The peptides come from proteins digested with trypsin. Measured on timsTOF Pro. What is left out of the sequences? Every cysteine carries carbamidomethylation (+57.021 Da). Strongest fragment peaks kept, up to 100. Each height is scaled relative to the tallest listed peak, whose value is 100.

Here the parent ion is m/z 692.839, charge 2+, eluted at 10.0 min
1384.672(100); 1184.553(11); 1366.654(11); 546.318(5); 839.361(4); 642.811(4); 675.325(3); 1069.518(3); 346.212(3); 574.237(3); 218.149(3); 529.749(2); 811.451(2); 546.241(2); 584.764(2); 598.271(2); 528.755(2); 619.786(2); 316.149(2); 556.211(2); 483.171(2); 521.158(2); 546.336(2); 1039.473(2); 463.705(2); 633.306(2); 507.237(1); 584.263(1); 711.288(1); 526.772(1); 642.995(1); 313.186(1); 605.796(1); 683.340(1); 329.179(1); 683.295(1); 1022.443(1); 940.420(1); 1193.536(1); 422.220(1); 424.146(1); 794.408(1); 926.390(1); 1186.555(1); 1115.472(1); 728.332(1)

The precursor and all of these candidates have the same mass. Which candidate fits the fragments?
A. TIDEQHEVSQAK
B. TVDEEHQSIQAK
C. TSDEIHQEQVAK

(B)
Matched fragment ions of the b and y series: 5 for A, 15 for B and 5 for C.

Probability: 0.99
Matched peaks: 218.149 (y2), 313.186 (int(IQA)), 316.149 (b3), 329.179 (y3-NH3), 346.212 (y3), 463.705 (b8^2), 546.241 (a5), 546.318 (y5), 574.237 (b5), 584.263 (b10^2), 584.764 (b10^2+i), 619.786 (b11^2), 633.306 (y11-H2O^2), 711.288 (b6), 794.408 (y7-NH3), 811.451 (y7), 839.361 (b7), 926.390 (b8), 1022.443 (b9-NH3), 1039.473 (b9), 1069.518 (y9), 1184.553 (y10), 1384.672 (precursor)